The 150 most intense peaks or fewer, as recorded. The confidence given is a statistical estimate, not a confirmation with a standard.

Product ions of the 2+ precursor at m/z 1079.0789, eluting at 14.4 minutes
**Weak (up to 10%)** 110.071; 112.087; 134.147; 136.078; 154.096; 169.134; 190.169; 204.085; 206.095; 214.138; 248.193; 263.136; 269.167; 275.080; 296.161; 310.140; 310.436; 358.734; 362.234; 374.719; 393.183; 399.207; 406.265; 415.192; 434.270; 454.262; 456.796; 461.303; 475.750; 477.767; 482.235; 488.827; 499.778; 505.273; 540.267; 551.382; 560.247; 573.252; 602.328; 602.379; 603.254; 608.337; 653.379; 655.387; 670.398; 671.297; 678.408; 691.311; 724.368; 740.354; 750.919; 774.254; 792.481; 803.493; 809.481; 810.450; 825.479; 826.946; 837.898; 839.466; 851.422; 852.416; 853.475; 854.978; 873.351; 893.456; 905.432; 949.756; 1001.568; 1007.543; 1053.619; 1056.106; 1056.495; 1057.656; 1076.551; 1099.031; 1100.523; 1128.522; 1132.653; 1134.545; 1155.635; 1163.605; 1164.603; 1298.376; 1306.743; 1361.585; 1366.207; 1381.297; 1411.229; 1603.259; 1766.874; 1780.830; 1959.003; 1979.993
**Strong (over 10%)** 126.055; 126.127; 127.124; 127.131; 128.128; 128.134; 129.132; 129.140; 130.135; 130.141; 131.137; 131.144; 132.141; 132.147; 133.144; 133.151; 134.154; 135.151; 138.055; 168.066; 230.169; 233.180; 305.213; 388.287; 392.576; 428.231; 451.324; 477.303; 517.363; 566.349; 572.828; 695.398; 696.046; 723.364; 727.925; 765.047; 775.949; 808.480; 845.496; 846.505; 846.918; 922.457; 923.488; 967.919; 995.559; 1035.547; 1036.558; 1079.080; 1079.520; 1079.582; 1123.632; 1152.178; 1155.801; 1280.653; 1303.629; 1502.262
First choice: [TMTpro]-TAMDQALQWLEDK[TMTpro]
How sure: very high, 99%
Next best: none
PTMs: a TMTpro tag on the N-terminus and a TMTpro tag on K13
Theoretical neutral mass: 2156.1433 Da
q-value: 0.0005
Precursor neutral mass: 2156.143 Da
Annotation: y1 = 451.32 | y2 = 566.35 | y3 = 695.40 | y4 = 808.48 | y8 = 1306.74 | b1 = 406.27 | b2 = 477.30 | b3 = 608.34 | b4 = 723.36 | b5 = 851.42 | b6 = 922.46 | b7 = 1035.55 | b8 = 1163.61 | b6-NH3 = 905.43 | precursor^2+ = 1079.08 | internal LQW = 428.23 | intact tag = 305.21 | reporter ion = 126.13 | reporter ion = 127.12 | reporter ion = 127.13 | reporter ion = 128.13 | reporter ion = 128.13 | reporter ion = 129.13 | reporter ion = 129.14 | reporter ion = 130.14 | reporter ion = 130.14 | reporter ion = 131.14 | reporter ion = 131.14 | reporter ion = 132.14 | reporter ion = 132.15 | reporter ion = 133.14 | reporter ion = 133.15 | reporter ion = 134.15 | reporter ion = 134.15 | reporter ion = 135.15 | b4 iso1 = 724.37 | y4 iso1 = 809.48 | b7 iso1 = 1036.56 | precursor^2+ iso1 = 1079.58 | b8 iso1 = 1164.60

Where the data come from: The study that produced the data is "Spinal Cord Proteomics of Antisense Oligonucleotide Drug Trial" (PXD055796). Sample source (organism): Homo sapiens. Sample conditions: run type: fraction series; material: spinal cord tissue; extract: high-pH reversed-phase peptide fraction; fraction: 86. Proteins were digested with trypsin. MS instrument: Orbitrap Astral | fragmentation: HCD.